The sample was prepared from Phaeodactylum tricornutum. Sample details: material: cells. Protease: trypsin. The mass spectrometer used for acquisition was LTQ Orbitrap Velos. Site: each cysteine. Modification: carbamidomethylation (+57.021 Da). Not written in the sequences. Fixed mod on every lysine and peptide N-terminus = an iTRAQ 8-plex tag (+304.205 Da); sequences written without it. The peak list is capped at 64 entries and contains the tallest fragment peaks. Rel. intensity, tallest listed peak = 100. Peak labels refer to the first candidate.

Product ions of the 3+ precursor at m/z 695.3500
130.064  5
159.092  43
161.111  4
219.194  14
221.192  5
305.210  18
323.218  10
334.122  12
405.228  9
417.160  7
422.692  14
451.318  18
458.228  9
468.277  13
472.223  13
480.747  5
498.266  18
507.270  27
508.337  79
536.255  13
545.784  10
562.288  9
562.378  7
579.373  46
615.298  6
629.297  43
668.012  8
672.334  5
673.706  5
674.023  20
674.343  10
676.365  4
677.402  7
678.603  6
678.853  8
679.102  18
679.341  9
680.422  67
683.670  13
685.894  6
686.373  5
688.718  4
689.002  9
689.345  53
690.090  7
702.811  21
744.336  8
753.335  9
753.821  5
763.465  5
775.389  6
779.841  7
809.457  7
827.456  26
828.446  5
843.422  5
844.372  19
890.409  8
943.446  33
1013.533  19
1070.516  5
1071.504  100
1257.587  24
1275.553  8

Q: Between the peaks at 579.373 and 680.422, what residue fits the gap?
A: The gap amounts to 101.049; the matching residue is threonine (T) at residue mass 101.048.

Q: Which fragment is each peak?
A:
159.092: Imm-W
305.210: intact tag
334.122: internal-WM[+15.9949]
405.228: y5-H2O(2+)
451.318: y1
468.277: b1
498.266: y6-H2O(2+)
507.270: y6(2+)
508.337: y2
562.288: y7-H2O(2+)
579.373: y3
672.334: b3
680.422: y4
689.345: p-H2O(3+)
809.457: y5-H2O
827.456: y5
844.372: b5
943.446: b6
1013.533: y6
1071.504: b7
1257.587: b8

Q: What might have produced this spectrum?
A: YGM[+15.9949]GDVQWM[+15.9949]TAGK, probability 99%

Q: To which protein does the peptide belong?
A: Pirin (PTTT1_LOCUS55333, A0A8J9TG91), residues 102 to 114.